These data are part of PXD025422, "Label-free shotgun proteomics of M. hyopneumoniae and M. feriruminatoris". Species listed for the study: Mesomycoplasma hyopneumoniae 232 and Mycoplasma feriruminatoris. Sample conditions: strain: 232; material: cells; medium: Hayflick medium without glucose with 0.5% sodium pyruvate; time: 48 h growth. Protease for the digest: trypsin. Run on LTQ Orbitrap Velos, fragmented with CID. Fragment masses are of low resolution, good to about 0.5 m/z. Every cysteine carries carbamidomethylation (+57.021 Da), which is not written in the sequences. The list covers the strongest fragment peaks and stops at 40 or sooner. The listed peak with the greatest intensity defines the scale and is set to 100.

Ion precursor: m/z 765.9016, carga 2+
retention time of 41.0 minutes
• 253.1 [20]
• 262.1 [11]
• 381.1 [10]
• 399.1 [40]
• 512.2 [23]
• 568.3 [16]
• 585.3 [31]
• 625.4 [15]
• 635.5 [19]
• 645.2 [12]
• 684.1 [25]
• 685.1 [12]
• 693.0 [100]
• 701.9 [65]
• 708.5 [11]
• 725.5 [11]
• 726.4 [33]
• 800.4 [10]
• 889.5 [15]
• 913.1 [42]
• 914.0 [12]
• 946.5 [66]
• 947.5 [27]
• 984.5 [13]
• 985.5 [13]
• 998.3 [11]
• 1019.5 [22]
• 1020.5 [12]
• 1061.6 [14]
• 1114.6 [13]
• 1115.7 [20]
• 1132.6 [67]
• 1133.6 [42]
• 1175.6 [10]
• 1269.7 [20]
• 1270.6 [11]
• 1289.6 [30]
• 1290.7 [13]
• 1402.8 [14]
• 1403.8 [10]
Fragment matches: {"262.1": "y2+", "399.1": "y3+", "512.2": "y4+", "568.3": "b5-NH3+", "585.3": "b5+", "625.4": "y5+", "635.5": "b11++", "645.2": "y11++", "693.0": "b12++ or y12-H2O++", "701.9": "y12++", "726.4": "y6+", "889.5": "y7+", "946.5": "y8+", "947.5": "y8+ 13C", "1019.5": "b9+", "1020.5": "b9+ 13C", "1061.6": "y9+", "1114.6": "b10-H2O+", "1115.7": "b10-NH3+", "1132.6": "b10+", "1133.6": "b10+ 13C", "1175.6": "y10+", "1269.7": "b11+", "1270.6": "b11+ 13C", "1289.6": "y11+", "1290.7": "y11+ 13C", "1402.8": "y12+", "1403.8": "y12+ 13C"}
Top candidate: KLNNDGYTLIHDK
Match confidence: firm
Elemental formula: C67H107N19O22; Theoretical neutral mass: 1529.7838 Da; Share of listed intensity explained: 80%; Bonds covered: 11 of 12; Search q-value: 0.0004; Species: Mesomycoplasma hyopneumoniae; Measured neutral mass: 1529.789 Da; Residues whose order the peaks leave open: D12-K13